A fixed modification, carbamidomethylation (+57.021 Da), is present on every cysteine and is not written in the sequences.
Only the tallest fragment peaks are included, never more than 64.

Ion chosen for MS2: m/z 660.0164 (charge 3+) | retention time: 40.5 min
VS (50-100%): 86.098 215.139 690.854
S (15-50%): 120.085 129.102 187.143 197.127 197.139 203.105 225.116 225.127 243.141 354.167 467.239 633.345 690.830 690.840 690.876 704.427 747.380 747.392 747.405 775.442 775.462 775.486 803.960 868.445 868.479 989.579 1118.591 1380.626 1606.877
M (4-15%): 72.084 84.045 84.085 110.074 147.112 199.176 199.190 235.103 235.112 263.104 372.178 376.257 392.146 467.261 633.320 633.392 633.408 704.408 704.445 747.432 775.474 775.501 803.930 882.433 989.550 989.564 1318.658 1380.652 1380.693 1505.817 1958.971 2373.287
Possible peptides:
1) ELELIDFEDVAASGLTKK	99%
Elemental formula: C88H144N20O31 | Share of listed intensity explained: 46% | Backbone bonds with an ion: 12 of 17 | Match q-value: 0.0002 | Source protein: Small ribosomal subunit protein uS2 (rpsB, A0ABN8UUG4) | Precursor neutral mass: 1977.027 Da | Stretches of unproven order: E1-L2, D9-V10, S13-L15, T16-K17
Peak annotations: 86.098: Imm-L/I, 215.139: a2, 690.854: y13^2, 354.167: b3-H2O, 225.127: b2-H2O, 775.462: y8, 704.427: y7, 1606.877: y15, 747.392: y14^2, 633.345: y12^2, 129.102: y1-H2O, 1118.591: y11, 868.445: y16^2, 392.146: internal-DFE, 84.045: Imm-E-H2O, 989.564: y10, 263.104: internal-DF, 376.257: y3, 147.112: y1, 803.930: y15^2, 372.178: b3, 633.392: y6, 1380.693: y13

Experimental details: Material from Streptomyces globisporus was analysed. The sample: material: mycelium; setting: rhizosphere isolate of wild medicinal plants; medium: ISP-4 broth; time: 3 days growth; extract: intracellular proteins, tryptic digest. Proteolysis was carried out with trypsin. Instrument for these spectra: TripleTOF 5600.